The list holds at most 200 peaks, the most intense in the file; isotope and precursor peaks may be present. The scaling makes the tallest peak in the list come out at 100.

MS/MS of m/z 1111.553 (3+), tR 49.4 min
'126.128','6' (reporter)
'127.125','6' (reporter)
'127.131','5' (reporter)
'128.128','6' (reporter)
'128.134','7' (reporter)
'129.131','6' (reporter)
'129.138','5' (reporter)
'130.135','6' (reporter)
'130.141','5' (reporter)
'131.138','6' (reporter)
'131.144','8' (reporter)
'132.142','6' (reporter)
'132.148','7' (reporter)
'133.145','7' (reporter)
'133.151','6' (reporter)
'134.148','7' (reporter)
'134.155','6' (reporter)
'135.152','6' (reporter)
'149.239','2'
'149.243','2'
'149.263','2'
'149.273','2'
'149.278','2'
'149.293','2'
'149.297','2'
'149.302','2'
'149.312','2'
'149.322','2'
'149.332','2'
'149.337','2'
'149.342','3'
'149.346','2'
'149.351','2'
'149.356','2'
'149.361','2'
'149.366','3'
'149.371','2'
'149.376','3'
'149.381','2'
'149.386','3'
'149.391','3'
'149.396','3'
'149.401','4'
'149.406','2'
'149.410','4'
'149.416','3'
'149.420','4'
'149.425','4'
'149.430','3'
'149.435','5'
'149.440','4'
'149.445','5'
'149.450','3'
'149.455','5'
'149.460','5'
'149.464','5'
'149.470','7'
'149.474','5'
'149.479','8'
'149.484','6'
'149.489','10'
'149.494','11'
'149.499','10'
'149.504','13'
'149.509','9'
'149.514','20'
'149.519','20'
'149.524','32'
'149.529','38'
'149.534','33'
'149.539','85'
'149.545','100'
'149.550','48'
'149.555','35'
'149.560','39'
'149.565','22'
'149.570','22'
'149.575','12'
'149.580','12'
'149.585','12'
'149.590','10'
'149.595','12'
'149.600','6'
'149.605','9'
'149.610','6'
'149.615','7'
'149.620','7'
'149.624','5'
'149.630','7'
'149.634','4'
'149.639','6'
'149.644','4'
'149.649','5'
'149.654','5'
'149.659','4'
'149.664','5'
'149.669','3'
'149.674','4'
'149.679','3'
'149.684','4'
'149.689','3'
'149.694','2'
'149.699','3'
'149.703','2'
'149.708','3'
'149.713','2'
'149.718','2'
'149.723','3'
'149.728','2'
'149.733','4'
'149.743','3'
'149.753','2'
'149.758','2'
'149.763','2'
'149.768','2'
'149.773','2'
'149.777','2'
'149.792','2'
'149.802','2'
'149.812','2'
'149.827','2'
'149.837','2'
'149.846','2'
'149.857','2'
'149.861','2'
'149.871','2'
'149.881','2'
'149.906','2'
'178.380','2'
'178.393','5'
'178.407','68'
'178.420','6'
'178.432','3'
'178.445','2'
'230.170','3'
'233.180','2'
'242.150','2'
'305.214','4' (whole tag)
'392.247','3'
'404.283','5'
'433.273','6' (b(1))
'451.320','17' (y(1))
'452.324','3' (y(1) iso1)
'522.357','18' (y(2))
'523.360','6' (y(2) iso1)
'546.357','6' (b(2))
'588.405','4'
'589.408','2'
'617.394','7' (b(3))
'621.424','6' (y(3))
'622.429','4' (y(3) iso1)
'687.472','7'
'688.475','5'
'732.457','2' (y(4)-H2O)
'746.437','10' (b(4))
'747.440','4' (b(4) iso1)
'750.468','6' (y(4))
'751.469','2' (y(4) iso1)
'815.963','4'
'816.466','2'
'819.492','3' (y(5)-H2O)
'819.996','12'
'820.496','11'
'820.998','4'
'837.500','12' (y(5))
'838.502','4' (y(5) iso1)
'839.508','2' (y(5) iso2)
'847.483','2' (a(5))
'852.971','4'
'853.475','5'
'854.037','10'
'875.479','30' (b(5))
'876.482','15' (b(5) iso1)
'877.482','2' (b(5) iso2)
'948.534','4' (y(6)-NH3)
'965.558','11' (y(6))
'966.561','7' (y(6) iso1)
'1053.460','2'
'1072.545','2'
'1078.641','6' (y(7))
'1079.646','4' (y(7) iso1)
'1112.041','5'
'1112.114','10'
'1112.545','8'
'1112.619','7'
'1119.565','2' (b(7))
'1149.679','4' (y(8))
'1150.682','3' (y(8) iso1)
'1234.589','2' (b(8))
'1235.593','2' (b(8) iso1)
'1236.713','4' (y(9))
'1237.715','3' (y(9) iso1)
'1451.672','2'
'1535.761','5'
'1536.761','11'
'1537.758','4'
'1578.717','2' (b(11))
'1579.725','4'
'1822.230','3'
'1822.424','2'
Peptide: (+304.21)-QLAEEPM(+15.99)DTDQGNSM(+15.99)LSAIQSEVAK(+304.21) - strong
Modifications: a TMTpro tag on the N-terminus, oxidation on M7, oxidation on M15 and a TMTpro tag on K25 | Calculated mass: 3331.6409 Da | Bond coverage: 17 of 24 | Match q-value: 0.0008

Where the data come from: In terms of species, the sample is from Homo sapiens. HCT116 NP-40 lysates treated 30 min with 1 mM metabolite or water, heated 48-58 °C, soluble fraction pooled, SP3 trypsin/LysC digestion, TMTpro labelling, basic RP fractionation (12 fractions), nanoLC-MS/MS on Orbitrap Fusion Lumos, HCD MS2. Recorded for this sample: strain: HCT116; material: cell lysate; extract: soluble fraction after 48-58 °C heat gradient; multiplexed treatments: water control, O-acetyl-ADP-ribose, ADP-ribose, nicotinamide, NAD, AMP (1 mM each). Cleavage enzyme: trypsin. The fragmentation method was HCD, and the measurements were made on Orbitrap Fusion Lumos.